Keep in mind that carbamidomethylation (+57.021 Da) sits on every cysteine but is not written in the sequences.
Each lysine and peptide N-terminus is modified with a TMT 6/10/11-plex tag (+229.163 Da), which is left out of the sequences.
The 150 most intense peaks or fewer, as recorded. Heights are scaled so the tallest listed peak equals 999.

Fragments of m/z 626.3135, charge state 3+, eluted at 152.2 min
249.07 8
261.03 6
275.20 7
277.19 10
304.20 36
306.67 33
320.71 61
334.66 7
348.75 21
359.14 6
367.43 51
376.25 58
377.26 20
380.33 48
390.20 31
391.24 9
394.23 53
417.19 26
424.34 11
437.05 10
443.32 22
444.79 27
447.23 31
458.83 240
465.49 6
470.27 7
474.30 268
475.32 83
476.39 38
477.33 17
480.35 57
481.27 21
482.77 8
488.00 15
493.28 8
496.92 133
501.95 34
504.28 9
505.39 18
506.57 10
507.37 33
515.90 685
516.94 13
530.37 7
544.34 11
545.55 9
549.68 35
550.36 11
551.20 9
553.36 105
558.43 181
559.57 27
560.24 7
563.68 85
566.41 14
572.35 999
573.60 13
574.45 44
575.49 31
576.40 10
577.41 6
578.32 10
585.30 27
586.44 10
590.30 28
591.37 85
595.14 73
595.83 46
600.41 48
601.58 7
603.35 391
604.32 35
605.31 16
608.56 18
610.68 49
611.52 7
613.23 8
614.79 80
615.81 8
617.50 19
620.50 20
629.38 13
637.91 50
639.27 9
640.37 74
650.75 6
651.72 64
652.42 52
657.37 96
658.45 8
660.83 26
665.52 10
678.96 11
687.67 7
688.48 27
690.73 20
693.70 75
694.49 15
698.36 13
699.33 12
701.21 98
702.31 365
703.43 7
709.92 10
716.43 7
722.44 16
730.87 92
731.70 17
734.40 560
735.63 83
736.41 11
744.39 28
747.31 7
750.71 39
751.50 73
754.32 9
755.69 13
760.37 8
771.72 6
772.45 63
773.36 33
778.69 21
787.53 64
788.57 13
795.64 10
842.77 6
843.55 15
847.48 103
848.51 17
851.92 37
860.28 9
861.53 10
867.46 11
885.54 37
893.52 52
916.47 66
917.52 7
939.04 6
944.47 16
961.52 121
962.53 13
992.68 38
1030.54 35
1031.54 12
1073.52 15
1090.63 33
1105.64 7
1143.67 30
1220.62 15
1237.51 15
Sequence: HLCFENLMEGIER
Confidence in the match: secure
Close rivals: n/a
Modifications: only the fixed ones; Calculated mass: 1875.9174 Da; Bond coverage: 11 of 12; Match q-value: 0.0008; Protein: Exportin-7 (XPO7, Q9UIA9); Measured neutral mass: 1875.919 Da; Termini: one end was not made by the enzyme; Residues the ladder does not order: H1-L2
Labelled peaks: 304.20 y2; 320.71 b3^2; 394.23 b4^2; 417.19 y3; 458.83 b5^2; 474.30 y4; 475.32 y4 13C; 480.35 b2; 515.90 b6^2; 563.68 b7-18^2 or b7-17^2; 572.35 b7^2; 585.30 y5-18; 586.44 y5-18 13C; 603.35 y5; 604.32 y5 13C; 637.91 b8^2; 640.37 b3; 702.31 b9^2; 730.87 b10^2; 734.40 y6; 847.48 y7; 848.51 y7 13C; 851.92 b12^2; 916.47 b5; 917.52 b5 13C; 961.52 y8; 962.53 y8 13C; 1030.54 b6; 1031.54 b6 13C; 1090.63 y9; 1143.67 b7

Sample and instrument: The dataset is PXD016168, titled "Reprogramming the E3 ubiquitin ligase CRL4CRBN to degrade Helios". organism=Homo sapiens. The sample: run type: fraction series; strain: Jurkat; material: cells; health: T-cell acute lymphoblastic leukemia cell line; time: 4 hours; tmt channels: vehicle (DMSO) x3, ALV1 1 µM, ALV2 1 µM; fraction: 24. The digestion used trypsin. Mass spectrometer: Orbitrap Fusion Lumos. Fragmentation method: CID. Expect fragment mass errors of up to 0.5 m/z.